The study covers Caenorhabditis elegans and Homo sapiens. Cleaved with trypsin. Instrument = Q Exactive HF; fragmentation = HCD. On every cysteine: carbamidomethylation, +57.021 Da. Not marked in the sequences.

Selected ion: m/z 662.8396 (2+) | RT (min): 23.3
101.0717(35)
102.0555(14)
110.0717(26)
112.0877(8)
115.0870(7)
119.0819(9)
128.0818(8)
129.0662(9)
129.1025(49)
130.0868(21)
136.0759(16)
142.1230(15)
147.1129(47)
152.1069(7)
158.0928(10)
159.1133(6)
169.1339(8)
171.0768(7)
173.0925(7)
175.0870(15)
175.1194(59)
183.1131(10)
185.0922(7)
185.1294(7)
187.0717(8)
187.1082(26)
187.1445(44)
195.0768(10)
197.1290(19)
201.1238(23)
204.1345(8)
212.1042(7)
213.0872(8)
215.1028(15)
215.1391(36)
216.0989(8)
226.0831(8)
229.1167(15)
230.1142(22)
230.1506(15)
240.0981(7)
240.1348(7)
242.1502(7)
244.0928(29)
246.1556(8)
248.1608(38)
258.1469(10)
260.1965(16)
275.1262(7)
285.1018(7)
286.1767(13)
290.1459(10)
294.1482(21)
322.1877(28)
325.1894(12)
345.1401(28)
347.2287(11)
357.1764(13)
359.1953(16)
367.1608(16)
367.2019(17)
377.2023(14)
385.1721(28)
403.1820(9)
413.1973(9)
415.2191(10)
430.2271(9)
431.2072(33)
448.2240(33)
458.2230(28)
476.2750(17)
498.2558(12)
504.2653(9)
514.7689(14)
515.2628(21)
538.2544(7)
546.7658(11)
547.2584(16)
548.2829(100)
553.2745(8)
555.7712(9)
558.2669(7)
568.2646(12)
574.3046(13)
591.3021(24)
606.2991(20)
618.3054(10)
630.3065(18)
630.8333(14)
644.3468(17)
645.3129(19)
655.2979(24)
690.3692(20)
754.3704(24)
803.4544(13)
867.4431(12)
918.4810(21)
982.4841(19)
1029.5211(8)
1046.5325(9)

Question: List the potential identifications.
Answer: LTQDIVSHHM(ox)K - 99%

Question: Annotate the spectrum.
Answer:
101.07 immonium Q
110.07 immonium H
129.10 y1-H2O
130.09 y1-NH3
147.11 y1
187.14 a2
197.13 b2-H2O
215.14 b2
230.15 y2-CH4SO
294.15 y2
325.19 b3-H2O
345.14 int(TQD)
357.18 int(QDI)
413.20 y3-H2O
415.22 int(DIVS)
430.23 a4
431.21 y3
458.22 b4
504.27 y4-CH4SO
546.77 y9-H2O^2+
547.26 y9-NH3^2+
555.77 y9^2+
568.26 y4
591.30 y5-CH4SO
606.30 y10^2+
655.30 y5
690.37 y6-CH4SO
754.37 y6
803.45 y7-CH4SO
867.44 y7
918.48 y8-CH4SO
982.48 y8
1046.53 y9-CH4SO